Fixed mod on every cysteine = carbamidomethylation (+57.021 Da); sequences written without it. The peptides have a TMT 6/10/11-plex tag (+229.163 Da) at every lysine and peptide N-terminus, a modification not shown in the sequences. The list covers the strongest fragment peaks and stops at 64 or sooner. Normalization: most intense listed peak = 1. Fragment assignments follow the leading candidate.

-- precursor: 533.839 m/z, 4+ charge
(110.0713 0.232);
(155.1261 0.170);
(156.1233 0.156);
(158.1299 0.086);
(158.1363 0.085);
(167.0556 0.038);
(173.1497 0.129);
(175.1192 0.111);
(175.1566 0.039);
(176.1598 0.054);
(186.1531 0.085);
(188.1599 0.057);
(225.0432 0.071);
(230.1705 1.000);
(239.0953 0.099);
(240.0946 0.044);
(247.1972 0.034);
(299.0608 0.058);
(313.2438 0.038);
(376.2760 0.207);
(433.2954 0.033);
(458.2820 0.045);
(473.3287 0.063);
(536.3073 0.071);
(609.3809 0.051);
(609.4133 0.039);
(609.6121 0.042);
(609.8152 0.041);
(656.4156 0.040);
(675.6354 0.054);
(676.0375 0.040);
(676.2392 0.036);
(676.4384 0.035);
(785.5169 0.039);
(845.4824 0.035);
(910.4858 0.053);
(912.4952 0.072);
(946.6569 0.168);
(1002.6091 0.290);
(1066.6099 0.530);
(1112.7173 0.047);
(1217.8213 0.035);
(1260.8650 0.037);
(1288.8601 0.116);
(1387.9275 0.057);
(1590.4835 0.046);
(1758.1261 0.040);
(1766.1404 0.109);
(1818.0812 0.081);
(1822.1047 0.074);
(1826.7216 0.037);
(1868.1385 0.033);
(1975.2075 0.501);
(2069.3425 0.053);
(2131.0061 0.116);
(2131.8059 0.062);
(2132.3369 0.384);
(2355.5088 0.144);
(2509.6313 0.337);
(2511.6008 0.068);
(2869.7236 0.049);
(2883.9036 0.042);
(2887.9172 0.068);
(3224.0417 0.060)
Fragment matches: 376.2760 (y1 +K) | 433.2954 (y2 +G) | 1112.7173 (y7) | 1002.6091 (b5-H2O) | 2132.3369 (prec) | 230.1705 (cleaved tag)
Shortlist: {"QSFAKPKGPAGK": "70%"}
Neutral mass: 2131.327 Da

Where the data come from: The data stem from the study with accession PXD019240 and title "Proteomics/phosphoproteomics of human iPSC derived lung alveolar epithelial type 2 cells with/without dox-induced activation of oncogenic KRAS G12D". Sample species: Homo sapiens. The digest was prepared with trypsin. Source instrument: Q Exactive HF-X. The software merged each recognised isotope cluster into one peak at charge 1.